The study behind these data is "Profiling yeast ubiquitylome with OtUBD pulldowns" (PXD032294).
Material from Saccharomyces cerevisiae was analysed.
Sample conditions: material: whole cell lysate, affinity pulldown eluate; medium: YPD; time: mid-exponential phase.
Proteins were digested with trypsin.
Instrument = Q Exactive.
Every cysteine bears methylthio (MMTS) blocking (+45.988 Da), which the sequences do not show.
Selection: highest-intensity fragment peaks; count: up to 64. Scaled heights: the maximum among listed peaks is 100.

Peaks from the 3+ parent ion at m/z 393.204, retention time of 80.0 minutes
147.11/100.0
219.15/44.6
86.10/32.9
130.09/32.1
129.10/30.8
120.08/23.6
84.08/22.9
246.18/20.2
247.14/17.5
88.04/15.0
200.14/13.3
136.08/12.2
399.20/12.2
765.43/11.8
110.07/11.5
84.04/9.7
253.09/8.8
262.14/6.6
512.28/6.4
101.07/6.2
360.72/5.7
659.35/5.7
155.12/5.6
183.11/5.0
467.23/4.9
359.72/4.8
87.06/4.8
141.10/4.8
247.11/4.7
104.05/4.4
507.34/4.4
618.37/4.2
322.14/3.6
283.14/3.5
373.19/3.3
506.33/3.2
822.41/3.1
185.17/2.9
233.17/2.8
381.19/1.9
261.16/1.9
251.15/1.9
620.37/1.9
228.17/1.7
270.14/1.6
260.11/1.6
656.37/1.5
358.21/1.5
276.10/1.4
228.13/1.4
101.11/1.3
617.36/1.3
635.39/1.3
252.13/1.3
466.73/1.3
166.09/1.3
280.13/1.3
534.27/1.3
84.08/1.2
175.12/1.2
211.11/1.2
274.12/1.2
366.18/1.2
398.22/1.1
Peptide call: NLQYFIHDK
Assignment confidence: confident
Also possible: none in contention
Chemical formula: C55H80N14O15
Theoretical neutral mass: 1176.5928 Da
Intensity explained: 68%
Bonds covered: 7 of 8
From protein: 5'-3' exoribonuclease 1 (XRN1, P22147)
Location: 146-154
Order not fixed by the main ion series: N1-L2
Identified fragments: 84.04 [imm(Q-17)] | 84.08 [imm(K-17)] | 86.10 [imm(L/I)] | 87.06 [a(1)] | 88.04 [imm(D)] | 101.07 [imm(Q)] | 101.11 [imm(K)] | 110.07 [imm(H)] | 120.08 [imm(F)] | 129.10 [y(1)-18] | 130.09 [y(1)-17] | 136.08 [imm(Y)] | 147.11 [y(1)] | 200.14 [a(2)] | 211.11 [b(2)-17] | 228.13 [b(2)] | 233.17 [internal FI-28] | 251.15 [internal IH] | 253.09 [internal HD] | 261.16 [internal FI] | 262.14 [y(2)] | 366.18 [internal IHD] | 381.19 [y(3)-18] | 398.22 [internal FIH] | 399.20 [y(3)] | 466.73 [y(7)-18^2+] | 467.23 [y(7)-17^2+] | 512.28 [y(4)] | 659.35 [y(5)] | 822.41 [y(6)]